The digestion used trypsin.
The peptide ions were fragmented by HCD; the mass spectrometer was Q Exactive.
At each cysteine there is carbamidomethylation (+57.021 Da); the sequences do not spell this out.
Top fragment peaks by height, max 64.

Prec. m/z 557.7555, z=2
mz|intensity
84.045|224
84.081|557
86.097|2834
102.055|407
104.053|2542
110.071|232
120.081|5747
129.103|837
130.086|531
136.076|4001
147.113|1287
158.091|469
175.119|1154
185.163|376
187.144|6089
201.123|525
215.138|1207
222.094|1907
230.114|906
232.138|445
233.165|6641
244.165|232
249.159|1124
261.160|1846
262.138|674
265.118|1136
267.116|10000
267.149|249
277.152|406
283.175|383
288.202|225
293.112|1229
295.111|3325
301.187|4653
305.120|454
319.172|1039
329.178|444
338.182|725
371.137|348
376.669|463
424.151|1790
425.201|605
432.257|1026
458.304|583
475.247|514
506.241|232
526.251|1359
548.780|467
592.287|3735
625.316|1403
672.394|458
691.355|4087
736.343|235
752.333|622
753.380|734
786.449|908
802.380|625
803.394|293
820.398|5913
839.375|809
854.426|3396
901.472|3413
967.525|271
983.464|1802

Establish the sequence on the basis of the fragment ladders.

The precursor at m/z 557.7555, charge 2+, has a neutral mass of 1113.496 Da.

The y ions, taken from the C-terminus, build up from water plus a proton (19.018):
y1 175.119: +156.101 = R
y2 232.138: +57.019 = G
y3 319.172: +87.034 = S
y4 432.257: +113.085 = L/I
y5 592.287: +160.030 = C(+57.02)
y6 691.355: +99.068 = V
y7 820.398: +129.043 = E
y8 983.464: +163.066 = Y
Remaining mass between the last y ion and MH+: 131.04 = M

b ions read from the N-terminal end; the starting point is a proton (1.007):
b2 295.111: +294.104 = a gap, perhaps F + M(+15.99), or M + Y
b3 424.151: +129.040 = E

Result: MYEVCLSGR, 1113.495 Da (calculated). The mass differences alone cannot distinguish L from I.

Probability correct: 99%
What each peak is:
267.12  a2
820.40  y7
691.36  y6
136.08  imm. Y
592.29  y5
295.11  b2
86.10  imm. L/I
104.05  imm. M
983.46  y8
424.15  b3
293.11  internal YE
175.12  y1
265.12  internal YE-CO
319.17  y3
432.26  y4
802.38  y7-H2O
201.12  internal LS
158.09  y1-NH3
232.14  y2
102.06  imm. E
84.05  imm. E-H2O
Likely also present: FLTQVTYDK, charge 2, m/z 557.79; its peaks: y1 147.11, b2 261.16, y2 262.14, y3 425.20, y4 526.25, y5 625.32, y6 753.38, y7 854.43